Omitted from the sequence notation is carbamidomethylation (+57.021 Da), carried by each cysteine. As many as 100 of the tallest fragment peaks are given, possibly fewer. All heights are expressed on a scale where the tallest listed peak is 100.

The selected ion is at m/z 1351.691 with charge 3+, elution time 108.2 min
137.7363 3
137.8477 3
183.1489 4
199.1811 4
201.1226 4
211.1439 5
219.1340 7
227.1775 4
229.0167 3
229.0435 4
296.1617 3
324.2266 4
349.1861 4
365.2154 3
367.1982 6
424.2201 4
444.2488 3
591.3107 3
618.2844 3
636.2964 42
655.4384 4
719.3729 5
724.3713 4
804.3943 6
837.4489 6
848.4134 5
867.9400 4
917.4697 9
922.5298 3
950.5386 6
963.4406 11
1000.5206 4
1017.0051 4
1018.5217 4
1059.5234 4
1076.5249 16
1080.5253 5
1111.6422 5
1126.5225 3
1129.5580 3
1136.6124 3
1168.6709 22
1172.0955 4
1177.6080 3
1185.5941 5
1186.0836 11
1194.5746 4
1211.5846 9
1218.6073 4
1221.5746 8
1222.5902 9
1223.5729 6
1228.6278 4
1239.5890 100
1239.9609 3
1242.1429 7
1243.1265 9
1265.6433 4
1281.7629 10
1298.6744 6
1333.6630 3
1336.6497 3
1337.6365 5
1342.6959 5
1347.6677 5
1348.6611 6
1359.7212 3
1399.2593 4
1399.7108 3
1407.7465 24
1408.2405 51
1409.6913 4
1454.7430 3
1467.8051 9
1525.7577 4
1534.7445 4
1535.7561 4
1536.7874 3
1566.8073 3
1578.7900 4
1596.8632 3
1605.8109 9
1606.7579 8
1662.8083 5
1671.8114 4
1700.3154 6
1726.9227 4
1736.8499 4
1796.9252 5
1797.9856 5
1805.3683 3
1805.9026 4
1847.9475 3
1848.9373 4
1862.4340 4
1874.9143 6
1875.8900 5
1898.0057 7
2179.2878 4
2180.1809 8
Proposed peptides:
#1 KSDLFQEDLYPPTAGPDPALTAEEWLGGRDAGPLLISL (0.99)
Elemental formula: C184H282N44O59
Explained intensity: 52%
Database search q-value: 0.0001
Residues whose order the peaks leave open: K1-L4, P12-T13, P16-D17, P18-L20, A22-E23, G28-G32, P33-I36, S37-L38
Marked peaks: [(183.1489, "int(PL-CO)"), (199.1811, "int(LL-CO)"), (201.1226, "y(2)-H2O+"), (211.1439, "int(PL)"), (219.1340, "y(2)+"), (227.1775, "int(LL)"), (296.1617, "b(5)++"), (324.2266, "int(PLL)"), (367.1982, "int(PPTA)"), (424.2201, "int(PPTAG)"), (444.2488, "b(4)+"), (591.3107, "b(5)+"), (655.4384, "y(6)+"), (719.3729, "b(6)+"), (848.4134, "b(7)+"), (963.4406, "b(8)+"), (1076.5249, "b(9)+"), (1111.6422, "y(11)+"), (1168.6709, "y(12)+"), (1221.5746, "b(10)-H2O+"), (1239.5890, "b(10)+"), (1281.7629, "y(13)+"), (1336.6497, "b(11)+"), (1407.7465, "y(28)++"), (1408.2405, "y(28)++ 13C"), (1467.8051, "y(14)+"), (1534.7445, "b(13)+"), (1535.7561, "b(13)+ 13C"), (1536.7874, "y(30)-H2O++"), (1596.8632, "y(15)+"), (1605.8109, "b(14)+"), (1662.8083, "b(15)+"), (1796.9252, "y(17)+"), (1874.9143, "b(17)+"), (1898.0057, "y(18)+")]

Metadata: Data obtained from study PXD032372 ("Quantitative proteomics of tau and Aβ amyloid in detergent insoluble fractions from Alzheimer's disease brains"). The sample was obtained from Homo sapiens. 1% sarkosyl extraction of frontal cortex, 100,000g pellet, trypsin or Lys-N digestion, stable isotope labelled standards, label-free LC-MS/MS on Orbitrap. The digesting enzyme was Lys-N. Instrument: Orbitrap Eclipse, HCD.